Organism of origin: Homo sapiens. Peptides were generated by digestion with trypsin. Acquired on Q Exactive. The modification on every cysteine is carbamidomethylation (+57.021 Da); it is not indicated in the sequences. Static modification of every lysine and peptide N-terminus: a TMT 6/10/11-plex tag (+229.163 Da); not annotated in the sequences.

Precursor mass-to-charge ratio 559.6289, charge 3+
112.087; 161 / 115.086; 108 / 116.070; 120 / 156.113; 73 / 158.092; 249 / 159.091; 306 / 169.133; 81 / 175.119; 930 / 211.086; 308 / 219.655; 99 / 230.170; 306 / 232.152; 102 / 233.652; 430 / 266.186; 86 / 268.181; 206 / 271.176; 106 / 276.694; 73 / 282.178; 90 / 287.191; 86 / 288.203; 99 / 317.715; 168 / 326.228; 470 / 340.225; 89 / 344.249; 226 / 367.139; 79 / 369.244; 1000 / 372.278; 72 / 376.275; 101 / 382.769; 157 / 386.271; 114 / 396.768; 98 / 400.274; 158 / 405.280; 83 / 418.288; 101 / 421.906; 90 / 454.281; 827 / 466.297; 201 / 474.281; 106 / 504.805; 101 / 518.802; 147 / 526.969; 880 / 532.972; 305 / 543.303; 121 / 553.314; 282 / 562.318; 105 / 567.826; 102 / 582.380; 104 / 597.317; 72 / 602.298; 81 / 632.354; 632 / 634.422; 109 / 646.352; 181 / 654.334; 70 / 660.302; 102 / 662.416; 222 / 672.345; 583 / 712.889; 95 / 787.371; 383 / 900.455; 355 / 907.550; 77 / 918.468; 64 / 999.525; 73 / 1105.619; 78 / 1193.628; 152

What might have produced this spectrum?
* RPPVLDES[Phospho]WIR (99%)

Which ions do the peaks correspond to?
imm(R-NH3) = 112.087; y1-NH3+ = 158.092; imm(W) = 159.091; y1+ = 175.119; tag ion = 230.170; b2-NH3++ = 233.652; y2-NH3+ = 271.176; b3-NH3++ = 282.178; y2+ = 288.203; b4++ = 340.225; b1+ = 386.271; b5++ = 396.768; b6++ = 454.281; b2-NH3+ = 466.297; y3+ = 474.281; b7++ = 518.802; prec-H3PO4+++ = 526.969; y4-H3PO4+ = 543.303; b8-H3PO4++ = 553.314; y10-H3PO4++ = 597.317; b8++ = 602.298; b9-H3PO4++ = 646.352; b4-NH3+ = 662.416; y5-H3PO4+ = 672.345; y6-H3PO4+ = 787.371; y7-H3PO4+ = 900.455; b6+ = 907.550; y8-H3PO4+ = 999.525; b8-H3PO4+ = 1105.619; y10-H3PO4+ = 1193.628

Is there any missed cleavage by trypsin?
No missed sites.

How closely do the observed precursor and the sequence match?
The mass error is -0.1 ppm, as the calculated m/z is 559.6289.

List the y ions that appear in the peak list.
y1, y2 and y3.

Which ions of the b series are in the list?
b1, b4, b5, b6, b7 and b8.